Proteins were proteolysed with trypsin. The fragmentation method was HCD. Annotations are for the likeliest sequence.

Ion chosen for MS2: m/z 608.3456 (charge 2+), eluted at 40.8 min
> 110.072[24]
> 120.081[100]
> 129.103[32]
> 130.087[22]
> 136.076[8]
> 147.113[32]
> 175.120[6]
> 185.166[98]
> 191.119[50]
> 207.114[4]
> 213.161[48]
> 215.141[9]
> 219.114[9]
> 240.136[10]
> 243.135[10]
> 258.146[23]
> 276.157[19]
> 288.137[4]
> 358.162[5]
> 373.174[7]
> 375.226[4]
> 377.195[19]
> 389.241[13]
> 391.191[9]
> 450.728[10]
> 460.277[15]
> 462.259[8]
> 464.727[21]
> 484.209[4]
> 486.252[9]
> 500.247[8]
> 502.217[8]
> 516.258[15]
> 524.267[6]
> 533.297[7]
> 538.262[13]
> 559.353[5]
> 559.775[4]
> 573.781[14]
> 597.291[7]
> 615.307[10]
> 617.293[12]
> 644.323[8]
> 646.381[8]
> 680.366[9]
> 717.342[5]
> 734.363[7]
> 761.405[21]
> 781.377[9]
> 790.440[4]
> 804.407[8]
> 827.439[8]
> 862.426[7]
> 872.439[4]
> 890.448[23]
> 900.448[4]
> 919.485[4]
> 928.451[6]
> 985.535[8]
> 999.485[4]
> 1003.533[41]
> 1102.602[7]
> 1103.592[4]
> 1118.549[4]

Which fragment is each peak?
{"y1-H2O": 129.103, "y1-NH3": 130.087, "y1": 147.113, "a2": 185.166, "b2": 213.161, "LE-CO internal": 215.141, "LE internal": 243.135, "y2-H2O": 258.146, "y2": 276.157, "LED internal": 358.162, "DSVA internal": 373.174, "y3": 389.241, "y4": 460.277, "y5": 559.353, "y6": 646.381, "y7": 761.405, "y8-H2O": 872.439, "y8": 890.448, "y9": 1003.533, "y10": 1102.602}

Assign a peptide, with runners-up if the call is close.
IVLEDSVAIEK
Estimated confidence: high
Not ruled out: nothing close

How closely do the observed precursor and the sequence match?
The error is +0.7 ppm relative to the theoretical m/z of 608.3452.